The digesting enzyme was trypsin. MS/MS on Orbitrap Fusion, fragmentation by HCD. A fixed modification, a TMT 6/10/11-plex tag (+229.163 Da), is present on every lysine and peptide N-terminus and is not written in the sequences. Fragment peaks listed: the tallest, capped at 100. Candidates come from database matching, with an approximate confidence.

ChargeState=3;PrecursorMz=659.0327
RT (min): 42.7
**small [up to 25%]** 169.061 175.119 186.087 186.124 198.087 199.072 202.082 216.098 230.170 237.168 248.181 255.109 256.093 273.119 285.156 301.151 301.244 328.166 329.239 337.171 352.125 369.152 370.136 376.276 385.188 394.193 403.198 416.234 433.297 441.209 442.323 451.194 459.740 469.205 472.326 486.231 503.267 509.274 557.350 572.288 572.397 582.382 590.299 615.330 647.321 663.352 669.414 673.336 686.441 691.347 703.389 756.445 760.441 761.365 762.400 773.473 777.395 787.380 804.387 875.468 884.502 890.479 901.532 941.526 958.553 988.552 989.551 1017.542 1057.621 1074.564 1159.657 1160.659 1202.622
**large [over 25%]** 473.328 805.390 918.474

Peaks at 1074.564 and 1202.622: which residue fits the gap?
They sit 128.058 apart, and that matches glutamine (Q) (residue mass 128.059).

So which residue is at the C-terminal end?
Lysine, symbol K.

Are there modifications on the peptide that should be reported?
No modifications to list.

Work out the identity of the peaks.
376.276 (y1) | 473.328 (y2) | 237.168 (y2 2+) | 572.397 (y3) | 686.441 (y4) | 773.473 (y5) | 901.532 (y6) | 958.553 (y7) | 1057.621 (y8) | 416.234 (b2) | 503.267 (b3) | 590.299 (b4) | 691.347 (b5) | 805.390 (b6) | 918.474 (b7) | 1017.542 (b8) | 1074.564 (b9) | 1202.622 (b10) | 669.414 (y4-NH3) | 756.445 (y5-NH3) | 884.502 (y6-NH3) | 941.526 (y7-NH3) | 572.288 (b4-H2O) | 673.336 (b5-H2O) | 787.380 (b6-H2O) | 663.352 (a5) | 777.395 (a6) | 890.479 (a7) | 989.551 (a8) | 186.087 (int. GQ) | 198.087 (int. TN-H2O) | 202.082 (int. SN) | 216.098 (int. TN) | 255.109 (int. GQS-H2O) | 273.119 (int. GQS) | 285.156 (int. VGQ) | 301.151 (int. SNV) | 230.170 (cleaved tag)

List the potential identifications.
  GESSTNIVGQSNVPK, 0.99
Probable second peptide in the scan: VIDTPEGK, charge 2, m/z 658.90; its peaks: 433.297 (y2) | 442.323 (b2) | 557.350 (b3) | 760.441 (y5) | 875.468 (y6) | 988.552 (y7)